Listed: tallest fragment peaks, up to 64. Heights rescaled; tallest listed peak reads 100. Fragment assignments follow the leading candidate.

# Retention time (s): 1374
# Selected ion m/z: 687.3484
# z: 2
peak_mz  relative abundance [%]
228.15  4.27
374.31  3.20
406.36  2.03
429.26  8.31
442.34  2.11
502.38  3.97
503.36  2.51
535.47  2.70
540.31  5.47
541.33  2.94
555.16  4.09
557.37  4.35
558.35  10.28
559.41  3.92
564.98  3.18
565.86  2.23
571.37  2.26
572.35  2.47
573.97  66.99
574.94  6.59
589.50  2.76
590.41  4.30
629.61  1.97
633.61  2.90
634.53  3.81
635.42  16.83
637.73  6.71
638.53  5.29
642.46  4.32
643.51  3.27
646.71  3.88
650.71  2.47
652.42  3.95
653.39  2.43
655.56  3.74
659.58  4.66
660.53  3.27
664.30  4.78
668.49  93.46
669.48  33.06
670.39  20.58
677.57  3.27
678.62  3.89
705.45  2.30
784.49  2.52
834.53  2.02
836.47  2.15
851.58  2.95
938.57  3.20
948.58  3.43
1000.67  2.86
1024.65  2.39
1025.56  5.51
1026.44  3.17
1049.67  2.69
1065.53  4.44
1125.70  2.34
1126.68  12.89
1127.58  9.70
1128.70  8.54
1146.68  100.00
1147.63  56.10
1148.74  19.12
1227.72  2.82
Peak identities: 228.15 b2, 374.31 y4, 540.31 b5, 572.35 y6-H2O, 573.97 y11^2+, 590.41 y6, 652.42 b6-NH3, 705.45 y7, 784.49 b7, 834.53 y8, 948.58 y9, 1000.67 b9, 1049.67 y10, 1146.68 y11, 1147.63 y11 isotope, 1227.72 b12
What it could be:
1) VKPTNEDSEGGIK (99%)
Calculated monoisotopic mass: 1372.6834 Da
Mass error: -0.9 ppm
Share of listed intensity explained: 42%
Protein: Large ribosomal subunit protein uL24 (rplX, Q6MSN6)
Protein positions: 47-59
Peptide ends: one end was not made by the enzyme
Residues the ladder does not order: V1-K2, S8-E9, G10-I12

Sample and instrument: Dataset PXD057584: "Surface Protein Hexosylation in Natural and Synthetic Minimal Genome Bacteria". The study's record names Mycoplasmoides genitalium G37 and Mycoplasma mycoides subsp. capri str. GM12. The sample: strain: JCVI-Syn3A; material: membrane-enriched cell fraction; genotype: synthetic minimal genome; medium: SP4 medium with 3 mg/mL maltose; time: stationary phase; extract: trypsin/Lys-C digest, C18 cleanup. The peptides result from digestion with trypsin. Mass spectrometer: LTQ Orbitrap Velos Pro. MS2 resolution: low (0.5 m/z tolerance).